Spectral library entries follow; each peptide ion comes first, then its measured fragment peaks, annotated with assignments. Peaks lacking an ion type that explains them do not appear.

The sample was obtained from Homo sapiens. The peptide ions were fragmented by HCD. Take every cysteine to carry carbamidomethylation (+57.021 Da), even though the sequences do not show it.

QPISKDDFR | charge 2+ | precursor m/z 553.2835
120.080 2 imm(F)
173.128 2 int(IS-CO)
175.118 6 y1
198.123 2 a2
201.123 2 int(IS)
208.107 17 b2-H2O
209.092 8 b2-NH3
216.133 6 int(SK)
305.160 3 y2-NH3
321.191 2 b3-H2O
322.186 100 y2
359.155 2 int(KDD)
384.186 6 y6++
409.206 3 b4-NH3
437.213 8 y3
440.730 2 y7++
446.186 4 int(SKDD)
489.256 2 y8++
544.279 54 parent-H2O++
544.775 73 parent-NH3++
651.343 3 b6-H2O
652.331 4 b6-NH3
680.333 8 y5
749.349 3 y6-H2O
750.343 2 y6-NH3
766.370 27 b7-H2O
767.362 47 y6
880.449 16 y7
Confidence: near certain

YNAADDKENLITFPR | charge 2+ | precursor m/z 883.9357
136.075 100 imm(Y)
175.118 17 y1
272.171 43 y2
278.113 75 b2
349.149 57 b3
419.238 34 y3
520.286 69 y4
633.371 51 y5
709.865 19 y12++
745.385 34 y13++
802.408 30 y14++
860.493 47 y7
874.930 20 parent-H2O++
875.423 36 parent-NH3++
989.535 64 y8
1117.640 43 y9
1232.660 36 y10
1347.677 45 y11
1418.719 35 y12
1489.750 18 y13
Confidence: near certain

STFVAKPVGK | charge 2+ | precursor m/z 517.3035
120.080 76 imm(F)
129.102 17 y1-H2O
130.086 4 y1-NH3
147.112 9 y1
161.091 29 a2
171.076 10 b2-H2O
186.123 5 y2-H2O
189.086 27 b2
200.138 10 int(AK)
204.133 23 y2
219.148 32 int(FV-CO)
221.127 7 int(TF-CO)
247.143 13 int(FV)
249.123 5 int(TF)
318.144 66 b3-H2O
318.178 5 int(FVA)
336.154 22 b3
349.730 11 y7++
382.243 12 y4-H2O
400.254 85 y4
423.264 52 y8++
435.221 8 b4
473.787 10 y9++
506.255 4 b5
508.300 7 parent-H2O++
528.349 23 y5
599.385 100 y6
698.452 65 y7
845.520 46 y8
Confidence: near certain

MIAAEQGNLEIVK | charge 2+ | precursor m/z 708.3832
143.082 5 int(AA)
147.114 5 y1
217.138 100 a2
228.135 4 int(NL)
245.133 44 b2
246.182 4 y2
316.171 28 b3
359.267 4 y3
387.207 4 b4
488.310 6 y4
715.433 4 y6
772.461 30 y7
883.484 5 y8-NH3
900.517 20 y8
1029.566 30 y9
1100.603 30 y10
1171.633 64 y11
Confidence: near certain